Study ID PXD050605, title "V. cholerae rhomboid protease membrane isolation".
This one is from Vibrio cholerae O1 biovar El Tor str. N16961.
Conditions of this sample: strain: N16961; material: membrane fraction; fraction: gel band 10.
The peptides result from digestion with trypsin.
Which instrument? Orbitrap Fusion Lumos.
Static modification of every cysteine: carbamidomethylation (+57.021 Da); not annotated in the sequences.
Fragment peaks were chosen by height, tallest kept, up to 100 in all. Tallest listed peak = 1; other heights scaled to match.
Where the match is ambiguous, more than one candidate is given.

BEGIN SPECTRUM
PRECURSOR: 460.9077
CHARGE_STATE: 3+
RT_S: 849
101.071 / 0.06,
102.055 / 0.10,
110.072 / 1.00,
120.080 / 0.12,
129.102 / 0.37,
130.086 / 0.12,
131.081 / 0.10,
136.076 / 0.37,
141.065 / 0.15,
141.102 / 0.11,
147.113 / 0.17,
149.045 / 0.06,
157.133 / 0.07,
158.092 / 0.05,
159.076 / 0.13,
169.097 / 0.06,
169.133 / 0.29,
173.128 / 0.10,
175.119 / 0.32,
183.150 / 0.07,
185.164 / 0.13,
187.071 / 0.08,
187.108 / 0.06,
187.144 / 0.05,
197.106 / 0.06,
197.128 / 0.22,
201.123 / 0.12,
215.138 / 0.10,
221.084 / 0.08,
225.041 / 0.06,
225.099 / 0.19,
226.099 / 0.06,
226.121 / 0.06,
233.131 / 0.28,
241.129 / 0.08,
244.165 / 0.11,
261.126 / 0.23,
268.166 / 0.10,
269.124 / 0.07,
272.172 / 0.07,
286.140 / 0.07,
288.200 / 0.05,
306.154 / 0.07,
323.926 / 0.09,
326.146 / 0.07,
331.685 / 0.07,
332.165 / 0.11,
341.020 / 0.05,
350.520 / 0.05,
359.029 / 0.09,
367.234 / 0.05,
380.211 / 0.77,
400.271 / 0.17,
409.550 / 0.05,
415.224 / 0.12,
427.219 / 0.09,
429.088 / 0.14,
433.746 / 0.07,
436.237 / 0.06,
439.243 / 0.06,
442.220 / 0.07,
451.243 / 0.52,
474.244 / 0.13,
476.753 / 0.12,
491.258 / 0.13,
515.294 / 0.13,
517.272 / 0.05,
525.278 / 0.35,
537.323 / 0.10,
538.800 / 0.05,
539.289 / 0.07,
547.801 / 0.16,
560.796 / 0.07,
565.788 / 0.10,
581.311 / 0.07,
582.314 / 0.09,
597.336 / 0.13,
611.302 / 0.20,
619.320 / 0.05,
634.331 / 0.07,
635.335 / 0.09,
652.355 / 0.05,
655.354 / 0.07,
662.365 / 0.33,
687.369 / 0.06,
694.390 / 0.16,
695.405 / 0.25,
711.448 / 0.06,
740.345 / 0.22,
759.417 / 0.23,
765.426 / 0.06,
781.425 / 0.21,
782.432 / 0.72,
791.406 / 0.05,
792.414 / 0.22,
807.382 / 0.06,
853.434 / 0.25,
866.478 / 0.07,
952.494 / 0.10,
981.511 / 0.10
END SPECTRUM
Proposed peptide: M(+15.99)LAPVIEHNQGR (confidence 99%)
PTMs: oxidation on M1
Calculated monoisotopic mass: 1379.6980 Da
Share of listed intensity explained: 29%
Backbone bonds with an ion: 8 of 11
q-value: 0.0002
Precursor neutral mass: 1379.701 Da
Marked peaks:
175.119,y1 +R
474.244,y4 +NQG
611.302,y5 +H
306.154,y5^2+
740.345,y6 +E
853.434,y7 +I
427.219,y7^2+
952.494,y8 +V
476.753,y8^2+
525.278,y9^2+ +P
350.520,y9^3+
560.796,y10^2+ +A
261.126,b2 +M(+15.99)L
332.165,b3 +A
158.092,y1-NH3
197.128,b2-CH4SO
268.166,b3-CH4SO
233.131,a2
101.071,immonium Q
102.055,immonium E
110.072,immonium H